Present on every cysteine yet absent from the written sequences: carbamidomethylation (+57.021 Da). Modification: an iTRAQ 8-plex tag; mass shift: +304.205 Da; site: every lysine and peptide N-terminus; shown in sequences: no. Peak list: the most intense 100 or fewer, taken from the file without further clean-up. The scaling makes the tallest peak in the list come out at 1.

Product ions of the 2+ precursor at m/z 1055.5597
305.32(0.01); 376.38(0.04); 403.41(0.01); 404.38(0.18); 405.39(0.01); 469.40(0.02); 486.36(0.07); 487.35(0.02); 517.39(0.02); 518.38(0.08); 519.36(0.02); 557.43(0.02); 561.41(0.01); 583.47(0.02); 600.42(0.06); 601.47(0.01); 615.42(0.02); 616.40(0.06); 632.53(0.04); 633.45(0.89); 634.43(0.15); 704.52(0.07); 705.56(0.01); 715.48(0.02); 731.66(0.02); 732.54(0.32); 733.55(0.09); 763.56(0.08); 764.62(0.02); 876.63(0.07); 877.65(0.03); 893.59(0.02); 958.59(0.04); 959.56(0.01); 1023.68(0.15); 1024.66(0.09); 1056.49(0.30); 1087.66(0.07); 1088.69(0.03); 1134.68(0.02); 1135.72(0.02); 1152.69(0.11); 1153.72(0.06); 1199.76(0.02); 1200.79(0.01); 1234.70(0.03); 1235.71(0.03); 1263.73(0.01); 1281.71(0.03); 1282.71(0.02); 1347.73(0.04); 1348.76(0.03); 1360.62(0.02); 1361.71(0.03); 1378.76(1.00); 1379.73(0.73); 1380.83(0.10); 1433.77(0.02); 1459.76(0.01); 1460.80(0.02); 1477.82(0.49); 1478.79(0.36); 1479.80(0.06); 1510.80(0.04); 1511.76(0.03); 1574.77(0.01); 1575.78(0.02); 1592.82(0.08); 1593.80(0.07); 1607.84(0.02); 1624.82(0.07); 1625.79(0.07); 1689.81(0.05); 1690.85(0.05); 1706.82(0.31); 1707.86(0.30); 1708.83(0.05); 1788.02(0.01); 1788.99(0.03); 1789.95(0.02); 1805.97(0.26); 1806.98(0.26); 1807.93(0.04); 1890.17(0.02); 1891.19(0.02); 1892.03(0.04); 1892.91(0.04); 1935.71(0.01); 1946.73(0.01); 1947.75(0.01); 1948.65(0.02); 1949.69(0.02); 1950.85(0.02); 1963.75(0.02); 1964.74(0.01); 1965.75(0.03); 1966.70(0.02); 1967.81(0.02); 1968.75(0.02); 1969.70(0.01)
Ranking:
- VNDVPEEFLYNPLTR: 0.99
Modifications: only the fixed ones; Monoisotopic mass: 2109.1049 Da; Bond coverage: 11 of 14; Protein: SEC24 homolog B, COPII coat complex component (Sec24b, A0ABK0LR69); Position in protein: 648-662; Neutral mass: 2109.105 Da; Order not shown by the fragments: P12-R15
Annotation:
1378.76 y(11)
633.45 b(3)
1379.73 y(11) iso1
1477.82 y(12)
1478.79 y(12) iso1
732.54 b(4)
1706.82 y(14)
1707.86 y(14) iso1
404.38 b(1)
634.43 b(3) iso1
1023.68 y(8)
1152.69 y(9)
1024.66 y(8) iso1
733.55 b(4) iso1
1592.82 y(13)
518.38 b(2)
763.56 y(6)
876.63 y(7)
1087.66 b(7)
486.36 y(4)
1624.82 b(11)
1593.80 y(13) iso1
704.52 a(4)
1625.79 b(11) iso1
616.40 b(3)-NH3
1153.72 y(9) iso1
600.42 y(5)
1690.85 y(14)-NH3 iso1
1689.81 y(14)-NH3
632.53 y(10)-H2O++
958.59 b(6)
1510.80 b(10)
376.38 a(1)
1347.73 b(9)
1234.70 b(8)
1361.71 y(11)-NH3
1348.76 b(9) iso1
1511.76 b(10) iso1
877.65 y(7) iso1
1235.71 b(8) iso1
1281.71 y(10)
1088.69 b(7) iso1
519.36 b(2) iso1
1282.71 y(10) iso1
764.62 y(6) iso1
715.48 b(4)-NH3
487.35 y(4) iso1
405.39 b(1) iso1
601.47 y(5) iso1
959.56 b(6) iso1

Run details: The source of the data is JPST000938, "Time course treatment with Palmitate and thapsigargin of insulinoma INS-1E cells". Material from Rattus rattus was analysed. Conditions of this sample: material: INS-1E insulinoma cells; strain: INS-1E. Digestion: trypsin. The fragmentation method was CID, and the measurements were made on LTQ Orbitrap Velos. Expect fragment mass errors of up to 0.5 m/z.